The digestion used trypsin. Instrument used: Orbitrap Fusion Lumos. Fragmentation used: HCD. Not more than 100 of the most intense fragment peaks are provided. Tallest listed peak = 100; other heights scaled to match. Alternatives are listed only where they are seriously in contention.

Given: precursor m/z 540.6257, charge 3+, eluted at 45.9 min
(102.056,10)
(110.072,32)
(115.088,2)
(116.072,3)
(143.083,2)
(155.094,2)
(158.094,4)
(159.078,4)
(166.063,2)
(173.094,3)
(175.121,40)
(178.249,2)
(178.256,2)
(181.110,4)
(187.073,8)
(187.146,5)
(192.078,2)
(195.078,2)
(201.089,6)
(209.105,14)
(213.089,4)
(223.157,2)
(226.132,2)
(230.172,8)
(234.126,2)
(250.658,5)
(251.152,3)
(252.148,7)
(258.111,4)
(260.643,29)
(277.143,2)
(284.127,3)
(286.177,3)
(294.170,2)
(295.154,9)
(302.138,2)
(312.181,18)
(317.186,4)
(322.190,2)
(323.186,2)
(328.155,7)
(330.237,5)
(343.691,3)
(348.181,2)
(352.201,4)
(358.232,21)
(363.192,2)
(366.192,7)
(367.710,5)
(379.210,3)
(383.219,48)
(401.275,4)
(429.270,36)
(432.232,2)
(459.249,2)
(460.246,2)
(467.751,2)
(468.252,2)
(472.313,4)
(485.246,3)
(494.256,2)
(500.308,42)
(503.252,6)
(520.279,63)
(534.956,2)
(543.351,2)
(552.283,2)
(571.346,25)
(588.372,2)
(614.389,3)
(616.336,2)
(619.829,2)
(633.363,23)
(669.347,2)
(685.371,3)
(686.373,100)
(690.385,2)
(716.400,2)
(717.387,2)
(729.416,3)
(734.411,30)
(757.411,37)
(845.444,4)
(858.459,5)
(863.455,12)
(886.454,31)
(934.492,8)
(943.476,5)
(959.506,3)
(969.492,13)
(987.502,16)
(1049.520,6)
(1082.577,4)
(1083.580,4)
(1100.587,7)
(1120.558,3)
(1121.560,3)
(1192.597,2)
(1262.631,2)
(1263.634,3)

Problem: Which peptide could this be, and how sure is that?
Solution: [TMT6plex]-QAAADAETLHAHR (0.99)

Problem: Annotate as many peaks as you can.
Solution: {"102.056": "E immonium", "110.072": "H immonium", "115.088": "int(AA-28)", "143.083": "int(AA)", "158.094": "y1-17", "159.078": "int(AD-28)", "173.094": "int(AE-28)", "175.121": "y1", "181.110": "int(HA-28)", "187.073": "int(AD)", "201.089": "int(AE)", "209.105": "int(HA)", "223.157": "int(LH-28)", "230.172": "whole tag", "251.152": "int(LH)", "258.111": "int(AAD)", "260.643": "y4(2+)", "284.127": "int(AET-18)", "294.170": "y2-18", "295.154": "y2-17", "302.138": "int(AET)", "312.181": "y2", "317.186": "y5(2+)", "322.190": "int(LHA)", "330.237": "a1", "352.201": "int(TLH)", "358.232": "b1", "366.192": "y3-17", "367.710": "y6(2+)", "383.219": "y3", "401.275": "a2", "429.270": "b2", "432.232": "y7(2+)", "459.249": "int(LHAH)", "467.751": "y8(2+)", "468.252": "y8(2+) 13C", "472.313": "a3", "500.308": "b3", "503.252": "y4-17", "520.279": "y4", "543.351": "a4", "571.346": "b4", "616.336": "y5-17", "633.363": "y5", "669.347": "b5-17", "686.373": "b5", "716.400": "y6-18", "717.387": "y6-17", "729.416": "a6", "734.411": "y6", "757.411": "b6", "845.444": "y7-18", "858.459": "a7", "863.455": "y7", "886.454": "b7", "934.492": "y8", "959.506": "a8", "969.492": "b8-18", "987.502": "b8", "1049.520": "y9", "1082.577": "b9-18", "1083.580": "b9-18 13C", "1100.587": "b9", "1120.558": "y10", "1121.560": "y10 13C", "1262.631": "y12"}

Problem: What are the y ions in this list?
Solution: y1, y2, y3, y4, y5, y6, y7, y8, y9, y10 and y12.

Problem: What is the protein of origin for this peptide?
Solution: Rubrerythrin (Dhaf_2295, B8FT92), residues 44 to 56.

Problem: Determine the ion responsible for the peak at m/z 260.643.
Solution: The peak at m/z 260.643 comes from y4(2+), that is, the last 4 residues (HAHR), charge 2+.

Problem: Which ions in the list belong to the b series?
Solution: b1, b2, b3, b4, b5, b6, b7, b8 and b9.